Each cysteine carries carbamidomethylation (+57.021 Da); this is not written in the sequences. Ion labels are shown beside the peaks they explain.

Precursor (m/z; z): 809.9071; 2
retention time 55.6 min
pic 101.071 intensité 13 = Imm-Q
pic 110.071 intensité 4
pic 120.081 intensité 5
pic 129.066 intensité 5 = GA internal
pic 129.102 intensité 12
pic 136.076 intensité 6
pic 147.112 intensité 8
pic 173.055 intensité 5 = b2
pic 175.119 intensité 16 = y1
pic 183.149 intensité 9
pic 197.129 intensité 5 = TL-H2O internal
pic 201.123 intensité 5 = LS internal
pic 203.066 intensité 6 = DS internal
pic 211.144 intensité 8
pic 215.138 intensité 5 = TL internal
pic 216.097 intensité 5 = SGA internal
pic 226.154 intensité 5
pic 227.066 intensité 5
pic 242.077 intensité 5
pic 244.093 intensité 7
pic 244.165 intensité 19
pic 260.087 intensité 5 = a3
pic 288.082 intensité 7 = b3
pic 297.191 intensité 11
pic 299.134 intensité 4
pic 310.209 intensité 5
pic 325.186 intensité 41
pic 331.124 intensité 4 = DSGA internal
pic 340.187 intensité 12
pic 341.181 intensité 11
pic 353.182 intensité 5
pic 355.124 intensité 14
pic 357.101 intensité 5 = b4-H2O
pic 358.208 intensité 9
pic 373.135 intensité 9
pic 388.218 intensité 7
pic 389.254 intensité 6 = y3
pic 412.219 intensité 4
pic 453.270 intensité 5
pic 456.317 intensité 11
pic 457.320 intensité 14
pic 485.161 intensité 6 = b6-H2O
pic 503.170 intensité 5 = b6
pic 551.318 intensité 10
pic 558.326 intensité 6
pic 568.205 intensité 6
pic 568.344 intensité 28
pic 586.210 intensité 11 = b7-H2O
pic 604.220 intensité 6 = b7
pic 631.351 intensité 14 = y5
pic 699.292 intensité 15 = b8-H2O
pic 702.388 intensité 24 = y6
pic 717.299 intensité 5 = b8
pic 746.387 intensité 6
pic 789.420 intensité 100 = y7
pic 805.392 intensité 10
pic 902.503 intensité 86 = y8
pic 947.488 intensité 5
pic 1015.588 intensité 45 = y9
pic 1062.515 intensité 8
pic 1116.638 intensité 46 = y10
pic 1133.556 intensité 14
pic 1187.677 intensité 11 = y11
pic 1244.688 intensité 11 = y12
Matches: {"GDDSGATLLSANQTLR": "99%"}
Mods: none
Theoretical neutral mass: 1617.7958 Da
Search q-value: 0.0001
Protein match: Arf-GAP with Rho-GAP domain, ANK repeat and PH domain-containing protein 3 (ARAP3, Q8WWN8)
Protein's organism: Homo sapiens
Residues the ladder does not order: G1-D2, N12-Q13, T14-L15
Apparently also in the isolation window: EDQIADNFQGISGPK, 2+, precursor 809.89. Ions: 147.112 [y1] | 244.165 [y2] | 373.135 [b3] | 388.218 [y4] | 558.326 [y6] | 947.488 [y9] | 1062.515 [y10] | 1133.556 [y11]

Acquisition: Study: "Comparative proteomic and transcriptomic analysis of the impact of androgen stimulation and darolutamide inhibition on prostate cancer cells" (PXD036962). Sample from Homo sapiens. Conditions of this sample: strain: VCaP; material: prostate cancer cell line. Digest: trypsin. Fragment spectra were generated by HCD and measured on Q Exactive Plus.